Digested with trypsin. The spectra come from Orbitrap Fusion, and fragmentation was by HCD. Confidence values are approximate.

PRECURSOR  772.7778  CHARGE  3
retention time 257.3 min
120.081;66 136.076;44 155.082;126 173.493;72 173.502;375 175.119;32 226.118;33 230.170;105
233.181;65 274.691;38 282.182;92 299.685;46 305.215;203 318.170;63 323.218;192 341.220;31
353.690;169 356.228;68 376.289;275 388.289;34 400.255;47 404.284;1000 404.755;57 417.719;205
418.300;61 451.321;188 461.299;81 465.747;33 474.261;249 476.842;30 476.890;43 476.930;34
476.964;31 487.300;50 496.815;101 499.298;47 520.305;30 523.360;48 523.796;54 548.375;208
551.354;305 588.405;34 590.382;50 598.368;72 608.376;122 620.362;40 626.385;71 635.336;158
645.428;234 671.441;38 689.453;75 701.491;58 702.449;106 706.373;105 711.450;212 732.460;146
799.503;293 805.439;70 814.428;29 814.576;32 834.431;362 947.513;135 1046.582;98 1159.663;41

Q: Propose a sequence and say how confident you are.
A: (tmtpro)-SQDAQLVLLNMPGPPK(tmtpro), probability 99%

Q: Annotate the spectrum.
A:
- y1, 451.321
- y2, 548.375
- y2 2+, 274.691
- y3, 645.428
- y3 2+, 323.218
- y4, 702.449
- y5, 799.503
- y5 2+, 400.255
- b2, 520.305
- b3, 635.336
- b4, 706.373
- b5, 834.431
- b6, 947.513
- b7, 1046.582
- b8, 1159.663
- internal QLV, 341.220
- intact tag, 305.215

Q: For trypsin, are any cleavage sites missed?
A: The peptide contains none.

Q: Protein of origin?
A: Solute carrier family 12 member 7 (Slc12a7, Q9WVL3), residues 1031 to 1046.

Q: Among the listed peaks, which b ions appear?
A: b2, b3, b4, b5, b6, b7 and b8.